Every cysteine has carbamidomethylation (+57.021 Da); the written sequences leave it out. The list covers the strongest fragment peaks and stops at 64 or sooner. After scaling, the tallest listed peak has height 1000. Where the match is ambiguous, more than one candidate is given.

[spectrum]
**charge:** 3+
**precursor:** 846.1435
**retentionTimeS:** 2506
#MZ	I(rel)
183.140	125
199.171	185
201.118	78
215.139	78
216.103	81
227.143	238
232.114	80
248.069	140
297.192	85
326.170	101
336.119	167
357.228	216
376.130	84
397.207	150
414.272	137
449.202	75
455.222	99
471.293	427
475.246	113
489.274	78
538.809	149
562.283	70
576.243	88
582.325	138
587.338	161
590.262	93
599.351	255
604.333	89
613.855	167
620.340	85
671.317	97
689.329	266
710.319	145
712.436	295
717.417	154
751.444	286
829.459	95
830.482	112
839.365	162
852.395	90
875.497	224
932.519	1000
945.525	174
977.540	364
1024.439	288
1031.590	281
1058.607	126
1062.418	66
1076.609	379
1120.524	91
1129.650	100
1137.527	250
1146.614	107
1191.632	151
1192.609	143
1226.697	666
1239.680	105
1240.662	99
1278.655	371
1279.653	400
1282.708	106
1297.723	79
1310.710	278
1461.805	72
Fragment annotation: 604.333 y6; 717.417 y7; 945.525 y9; 1058.607 y10; 1129.650 y11; 1226.697 y12; 613.855 y12^2+; 1297.723 y13; 751.444 b7; 977.540 b9; 489.274 b9^2+; 1076.609 b10; 538.809 b10^2+; 1239.680 b11; 620.340 b11^2+; 1310.710 b12; 1282.708 a12; 326.170 internal PEV; 397.207 internal PALD
Putative peptide: GVVRPLEPEVYAPALDILEASGIK (probable)
Modified residues: none; Elemental formula: C116H190N28O35; Theoretical neutral mass: 2535.3948 Da; Share of listed intensity explained: 31%; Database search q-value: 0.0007; Neutral mass: 2535.409 Da; Stretches of unproven order: G1-E7, P8-E9, D16-I17, E19-K24

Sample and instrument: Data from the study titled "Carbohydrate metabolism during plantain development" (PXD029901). The material is from Musa AAB Group. Conditions of this sample: material: fruit pulp; extract: phenol extraction, ammonium acetate precipitation, tryptic digest. Protease for the digest: trypsin. The peptides were measured on Q Exactive.